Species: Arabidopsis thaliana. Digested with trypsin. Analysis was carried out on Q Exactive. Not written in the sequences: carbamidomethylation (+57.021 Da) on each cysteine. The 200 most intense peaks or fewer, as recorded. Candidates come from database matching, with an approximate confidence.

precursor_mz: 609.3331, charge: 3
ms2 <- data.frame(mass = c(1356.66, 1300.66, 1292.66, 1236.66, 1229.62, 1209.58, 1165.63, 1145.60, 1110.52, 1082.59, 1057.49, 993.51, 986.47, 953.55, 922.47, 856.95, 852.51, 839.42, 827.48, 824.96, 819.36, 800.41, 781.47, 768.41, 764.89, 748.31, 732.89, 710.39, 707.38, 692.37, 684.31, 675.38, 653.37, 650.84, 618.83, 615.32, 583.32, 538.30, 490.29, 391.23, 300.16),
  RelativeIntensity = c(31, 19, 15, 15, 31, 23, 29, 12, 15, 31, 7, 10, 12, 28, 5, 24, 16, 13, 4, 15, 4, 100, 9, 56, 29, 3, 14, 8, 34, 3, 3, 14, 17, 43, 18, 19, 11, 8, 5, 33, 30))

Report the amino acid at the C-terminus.
K = lysine.

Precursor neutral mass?
1824.977 Da, i.e. (m/z − 1.00728) × 3.

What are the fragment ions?
y(14) 2+	800.41
y(14)-CH4SO 2+	768.41
y(11) 2+	650.84
y(12) 2+	707.38
y(3)	391.23
y(10)	1229.62
y(9)	1082.59
int. LAD	300.16
y(10)-CH4SO	1165.63
y(13) 2+	764.89
y(8)	953.55
y(15) 2+	856.95
y(10) 2+	615.32
y(11)	1300.66
y(11)-CH4SO 2+	618.83
y(5)	653.37
y(7)	852.51
y(11)-CH4SO	1236.66
y(15)-CH4SO 2+	824.96
y(13)-CH4SO 2+	732.89
y(12)-CH4SO 2+	675.38
y(10)-CH4SO 2+	583.32
y(6)	781.47
int. KYVF	538.30

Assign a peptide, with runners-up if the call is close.
LLADLAM(ox)ETAKYVFPK
Est. probability: 99%

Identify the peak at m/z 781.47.
That's y(6) at m/z 781.47, in other words the last 6 residues (KYVFPK), charge 1+.

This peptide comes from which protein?
Heme-binding-like protein At3g10130, chloroplastic (At3g10130, Q9SR77), residues 81 to 96 (not unique: other genes encoding it, 2).

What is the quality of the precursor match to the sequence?
Error +4.3 ppm vs. calculated m/z 609.3305.